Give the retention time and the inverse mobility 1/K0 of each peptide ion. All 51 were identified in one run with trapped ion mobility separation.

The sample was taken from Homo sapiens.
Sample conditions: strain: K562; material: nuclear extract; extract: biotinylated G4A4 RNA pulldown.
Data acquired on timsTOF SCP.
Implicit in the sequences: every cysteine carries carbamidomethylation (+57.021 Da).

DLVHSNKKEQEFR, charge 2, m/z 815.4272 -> 1/K0 1.031, RT 10.8 min
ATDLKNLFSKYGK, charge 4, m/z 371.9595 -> 1/K0 0.737, RT 24.5 min
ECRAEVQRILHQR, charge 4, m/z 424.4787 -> 1/K0 0.683, RT 14.8 min
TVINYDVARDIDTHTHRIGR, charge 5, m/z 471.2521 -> 1/K0 0.787, RT 20.4 min
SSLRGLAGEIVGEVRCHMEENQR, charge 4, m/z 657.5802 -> 1/K0 0.864, RT 37.1 min
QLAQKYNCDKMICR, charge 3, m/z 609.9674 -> 1/K0 0.850, RT 13.8 min
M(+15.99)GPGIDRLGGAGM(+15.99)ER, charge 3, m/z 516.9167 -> 1/K0 0.770, RT 14.9 min
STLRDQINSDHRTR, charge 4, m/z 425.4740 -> 1/K0 0.713, RT 9.9 min
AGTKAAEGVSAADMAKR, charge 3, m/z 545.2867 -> 1/K0 0.862, RT 11.4 min
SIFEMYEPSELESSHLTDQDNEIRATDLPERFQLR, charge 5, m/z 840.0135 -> 1/K0 1.037, RT 36.0 min
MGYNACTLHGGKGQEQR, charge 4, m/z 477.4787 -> 1/K0 0.800, RT 11.2 min
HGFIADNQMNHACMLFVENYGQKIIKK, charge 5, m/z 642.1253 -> 1/K0 0.862, RT 30.4 min
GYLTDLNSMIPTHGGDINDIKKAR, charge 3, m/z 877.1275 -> 1/K0 1.007, RT 29.1 min
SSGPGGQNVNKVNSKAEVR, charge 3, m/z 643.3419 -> 1/K0 0.902, RT 8.7 min
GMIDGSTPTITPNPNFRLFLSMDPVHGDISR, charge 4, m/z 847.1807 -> 1/K0 1.003, RT 40.0 min
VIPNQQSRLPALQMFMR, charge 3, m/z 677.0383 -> 1/K0 0.855, RT 34.7 min
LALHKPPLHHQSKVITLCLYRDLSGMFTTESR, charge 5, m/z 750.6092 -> 1/K0 1.032, RT 30.6 min
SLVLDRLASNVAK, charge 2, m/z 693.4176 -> 1/K0 1.037, RT 24.8 min
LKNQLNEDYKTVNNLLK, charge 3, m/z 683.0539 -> 1/K0 0.938, RT 25.7 min
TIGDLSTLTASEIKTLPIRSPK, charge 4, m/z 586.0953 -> 1/K0 0.897, RT 32.1 min
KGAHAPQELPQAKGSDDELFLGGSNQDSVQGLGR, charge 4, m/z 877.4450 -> 1/K0 1.062, RT 23.5 min
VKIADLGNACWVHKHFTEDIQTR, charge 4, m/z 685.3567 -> 1/K0 0.920, RT 25.6 min
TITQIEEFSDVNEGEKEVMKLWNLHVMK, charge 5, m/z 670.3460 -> 1/K0 0.898, RT 41.9 min
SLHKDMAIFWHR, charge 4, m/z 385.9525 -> 1/K0 0.708, RT 21.3 min
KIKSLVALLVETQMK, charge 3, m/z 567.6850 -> 1/K0 0.790, RT 33.7 min
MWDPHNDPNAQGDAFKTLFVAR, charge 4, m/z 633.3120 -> 1/K0 0.912, RT 31.8 min
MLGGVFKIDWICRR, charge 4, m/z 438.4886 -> 1/K0 0.779, RT 32.8 min
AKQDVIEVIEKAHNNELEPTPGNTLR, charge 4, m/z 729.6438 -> 1/K0 0.925, RT 26.3 min
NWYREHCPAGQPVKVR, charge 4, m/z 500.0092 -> 1/K0 0.840, RT 13.9 min
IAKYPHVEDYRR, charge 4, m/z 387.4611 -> 1/K0 0.712, RT 12.8 min
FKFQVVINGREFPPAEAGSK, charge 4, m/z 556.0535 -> 1/K0 0.855, RT 33.5 min
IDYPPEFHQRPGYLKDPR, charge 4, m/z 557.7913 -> 1/K0 0.852, RT 20.4 min
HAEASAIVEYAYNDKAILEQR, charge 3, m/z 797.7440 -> 1/K0 1.043, RT 28.9 min
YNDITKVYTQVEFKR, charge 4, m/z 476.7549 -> 1/K0 0.752, RT 24.1 min
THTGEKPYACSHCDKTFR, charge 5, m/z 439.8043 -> 1/K0 0.751, RT 8.0 min
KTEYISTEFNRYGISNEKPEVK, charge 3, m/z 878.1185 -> 1/K0 1.050, RT 20.8 min
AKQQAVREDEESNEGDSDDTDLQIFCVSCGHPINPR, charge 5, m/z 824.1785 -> 1/K0 1.001, RT 24.8 min
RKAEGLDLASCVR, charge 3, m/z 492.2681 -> 1/K0 0.782, RT 16.4 min
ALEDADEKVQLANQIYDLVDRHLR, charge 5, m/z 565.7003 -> 1/K0 0.816, RT 38.9 min
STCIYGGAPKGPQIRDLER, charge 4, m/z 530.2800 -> 1/K0 0.847, RT 19.8 min
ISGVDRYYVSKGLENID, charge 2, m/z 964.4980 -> 1/K0 1.126, RT 26.3 min
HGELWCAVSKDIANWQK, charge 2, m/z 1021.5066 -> 1/K0 1.208, RT 33.2 min
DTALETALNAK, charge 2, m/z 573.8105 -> 1/K0 0.904, RT 24.7 min
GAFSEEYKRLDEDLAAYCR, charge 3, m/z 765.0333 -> 1/K0 0.960, RT 32.7 min
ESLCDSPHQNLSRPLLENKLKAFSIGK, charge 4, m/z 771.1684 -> 1/K0 0.958, RT 25.7 min
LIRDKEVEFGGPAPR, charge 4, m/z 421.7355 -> 1/K0 0.769, RT 16.2 min
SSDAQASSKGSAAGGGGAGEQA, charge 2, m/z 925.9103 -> 1/K0 1.022, RT 7.2 min
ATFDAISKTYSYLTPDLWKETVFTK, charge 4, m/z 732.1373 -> 1/K0 0.971, RT 41.4 min
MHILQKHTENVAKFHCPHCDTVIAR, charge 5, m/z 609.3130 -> 1/K0 0.910, RT 14.7 min
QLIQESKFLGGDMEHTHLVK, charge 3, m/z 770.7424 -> 1/K0 1.023, RT 23.8 min
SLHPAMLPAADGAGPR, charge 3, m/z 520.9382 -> 1/K0 0.780, RT 19.1 min